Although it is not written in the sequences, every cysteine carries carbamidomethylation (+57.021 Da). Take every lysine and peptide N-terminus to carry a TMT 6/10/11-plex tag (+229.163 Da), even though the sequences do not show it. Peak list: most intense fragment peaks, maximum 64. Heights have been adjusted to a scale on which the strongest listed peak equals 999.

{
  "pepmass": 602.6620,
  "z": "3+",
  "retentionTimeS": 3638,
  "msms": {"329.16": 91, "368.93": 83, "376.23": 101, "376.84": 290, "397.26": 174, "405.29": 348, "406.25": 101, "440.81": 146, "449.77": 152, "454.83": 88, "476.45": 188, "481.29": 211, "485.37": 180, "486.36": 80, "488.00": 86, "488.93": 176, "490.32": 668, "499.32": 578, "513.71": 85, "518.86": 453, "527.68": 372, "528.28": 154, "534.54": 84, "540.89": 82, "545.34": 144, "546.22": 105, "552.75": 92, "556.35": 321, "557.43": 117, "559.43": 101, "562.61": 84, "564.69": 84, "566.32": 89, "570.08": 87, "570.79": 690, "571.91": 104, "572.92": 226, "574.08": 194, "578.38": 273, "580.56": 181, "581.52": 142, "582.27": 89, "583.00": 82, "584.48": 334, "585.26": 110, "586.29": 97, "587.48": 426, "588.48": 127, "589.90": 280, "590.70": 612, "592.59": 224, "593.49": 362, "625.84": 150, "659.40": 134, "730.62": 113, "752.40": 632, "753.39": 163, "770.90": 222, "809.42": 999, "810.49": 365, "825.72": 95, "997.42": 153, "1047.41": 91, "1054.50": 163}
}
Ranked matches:
1. GEP[+15.9949]GPAGSVGPVGAVGPR	0.70
Ions assigned:
329.16 y3
376.84 y8^2+
405.29 y9^2+
454.83 y10^2+
481.29 y5-18
490.32 b9-18^2+
499.32 y5
518.86 b10-18^2+
527.68 b10^2+
556.35 y6
557.43 y6 iso1
562.61 y13^2+
625.84 b12^2+
752.40 y8
753.39 y8 iso1
809.42 y9
810.49 y9 iso1
997.42 b9
1054.50 b10

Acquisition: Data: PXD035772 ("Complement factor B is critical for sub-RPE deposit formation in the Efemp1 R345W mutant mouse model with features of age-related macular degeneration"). Organism: Mus musculus. Peptides were generated by digestion with trypsin. MS2 spectra: CID, acquired on Orbitrap Fusion Lumos. Fragment masses are of low resolution, good to about 0.5 m/z.